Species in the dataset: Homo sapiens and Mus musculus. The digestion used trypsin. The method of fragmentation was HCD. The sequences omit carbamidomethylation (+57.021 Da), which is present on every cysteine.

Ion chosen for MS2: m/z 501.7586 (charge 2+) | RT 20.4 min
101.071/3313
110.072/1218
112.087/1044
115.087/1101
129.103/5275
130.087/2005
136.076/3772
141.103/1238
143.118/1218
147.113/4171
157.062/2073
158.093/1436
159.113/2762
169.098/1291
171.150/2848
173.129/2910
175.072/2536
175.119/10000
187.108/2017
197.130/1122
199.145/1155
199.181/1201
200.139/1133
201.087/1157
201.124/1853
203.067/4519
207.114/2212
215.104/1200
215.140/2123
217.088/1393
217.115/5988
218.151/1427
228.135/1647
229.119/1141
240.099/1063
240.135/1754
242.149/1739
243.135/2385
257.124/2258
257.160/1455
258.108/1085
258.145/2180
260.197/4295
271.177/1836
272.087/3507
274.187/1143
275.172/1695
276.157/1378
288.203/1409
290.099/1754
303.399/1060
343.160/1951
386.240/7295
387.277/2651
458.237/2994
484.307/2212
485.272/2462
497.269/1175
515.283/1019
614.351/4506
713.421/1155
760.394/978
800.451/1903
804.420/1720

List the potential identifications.
SDSVVEPAAK
Certainty: very high, 99%
Next best: n/a

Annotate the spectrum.
386.240 is y4 | 129.103 is y1-H2O | 203.067 is b2 | 614.351 is y6 | 147.113 is y1 | 272.087 is b3-H2O | 175.072 is a2 | 258.145 is y5(2+) | 130.087 is y1-NH3 | 800.451 is y8 | 201.124 is y2-NH3 | 271.177 is y3-H2O | 240.135 is internal PAA | 290.099 is b3 | 218.151 is y2 | 497.269 is y5-H2O | 713.421 is y7 | 200.139 is y2-H2O | 515.283 is y5

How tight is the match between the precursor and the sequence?
theoretical_mz=501.7587; error=-0.3 ppm.